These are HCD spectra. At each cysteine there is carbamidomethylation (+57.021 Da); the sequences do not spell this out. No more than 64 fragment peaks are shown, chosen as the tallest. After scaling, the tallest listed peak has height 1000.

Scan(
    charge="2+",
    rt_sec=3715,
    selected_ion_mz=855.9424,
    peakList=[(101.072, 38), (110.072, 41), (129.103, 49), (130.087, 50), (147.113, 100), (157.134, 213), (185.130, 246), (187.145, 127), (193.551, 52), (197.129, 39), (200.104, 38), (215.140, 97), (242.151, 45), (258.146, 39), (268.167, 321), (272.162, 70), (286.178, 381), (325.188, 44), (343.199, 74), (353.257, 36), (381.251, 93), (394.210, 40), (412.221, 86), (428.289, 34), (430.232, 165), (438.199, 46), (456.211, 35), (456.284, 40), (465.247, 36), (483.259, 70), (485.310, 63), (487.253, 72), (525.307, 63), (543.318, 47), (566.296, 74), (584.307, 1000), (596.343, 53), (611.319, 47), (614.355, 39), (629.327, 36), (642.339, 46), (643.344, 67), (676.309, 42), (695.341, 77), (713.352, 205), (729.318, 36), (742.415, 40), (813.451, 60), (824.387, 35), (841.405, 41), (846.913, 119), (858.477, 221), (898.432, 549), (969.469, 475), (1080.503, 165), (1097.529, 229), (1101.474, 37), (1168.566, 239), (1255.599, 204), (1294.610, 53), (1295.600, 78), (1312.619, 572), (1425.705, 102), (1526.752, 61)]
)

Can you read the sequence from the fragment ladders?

Precursor (2+) at m/z 855.9424: neutral mass 1709.870 Da.

y ions in order from the C-terminus, measured from water plus a proton (19.018):
y1 147.113: +128.095 = K
y? 430.232: +283.119 = possibly P + W (order not shown)
y? 487.253: +57.021 = G
y? 584.307: +97.054 = P
y? 713.352: +129.045 = E
y? 841.405: +128.053 = Q
y? 898.432: +57.027 = G
y? 969.469: +71.037 = A
y? 1097.529: +128.060 = Q
y? 1168.566: +71.037 = A
y? 1255.599: +87.033 = S
y? 1312.619: +57.020 = G
y? 1425.705: +113.086 = L/I
y? 1526.752: +101.047 = T
Beyond the last y ion, up to the whole peptide (MH+): 184.13 = possibly A + L/I (order not shown)

With a proton (1.007) as the starting point, the b ladder from the N-terminus reads:
b2 185.130: +184.123 = possibly A + L/I (order not shown)
b3 286.178: +101.048 = T
b5 456.284: +170.106 = possibly A + V, or G + L/I (order not shown)
b6 543.318: +87.034 = S
b7 614.355: +71.037 = A
b8 742.415: +128.060 = Q
b9 813.451: +71.036 = A

Putting the steps together: (184.123 Da)TLGSAQAGQEPG(283.119 Da)K. This is not a full sequence. L = Leu or Ile.

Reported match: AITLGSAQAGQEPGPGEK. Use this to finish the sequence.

AI weighs 184.121, for the gap of 184.123.
PGE weighs 283.117, for the gap of 283.119.
Whole peptide: calculated 1709.858 Da, measured 1709.870.

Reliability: 0.99
Peak identities: y(6) (584.307) | y(14) (1312.619) | y(9) (898.432) | y(10) (969.469) | b(3) (286.178) | b(3)-H2O (268.167) | b(2) (185.130) | y(12) (1168.566) | y(11) (1097.529) | a(2) (157.134) | y(7) (713.352) | y(13) (1255.599) | y(11)-NH3 (1080.503) | y(4) (430.232) | int IT-CO (187.145) | y(15) (1425.705) | y(1) (147.113) | int IT (215.140) | b(4)-H2O (381.251) | y(4)-H2O (412.221) | y(14)-NH3 (1295.600) | y(7)-H2O (695.341) | y(6)-H2O (566.296) | y(5) (487.253) | int TLG (272.162) | b(6)-H2O (525.307) | y(16) (1526.752) | b(9) (813.451) | b(7)-H2O (596.343) | y(14)-H2O (1294.610) | y(1)-NH3 (130.087) | y(1)-H2O (129.103) | b(6) (543.318) | int PGPGE (438.199) | y(8) (841.405) | b(5) (456.284) | b(8) (742.415) | int IT-H2O (197.129) | b(7) (614.355) | y(2)-H2O (258.146) | int AQ (200.104) | Q immonium (101.072) | y(8)-NH3 (824.387) | a(5) (428.289)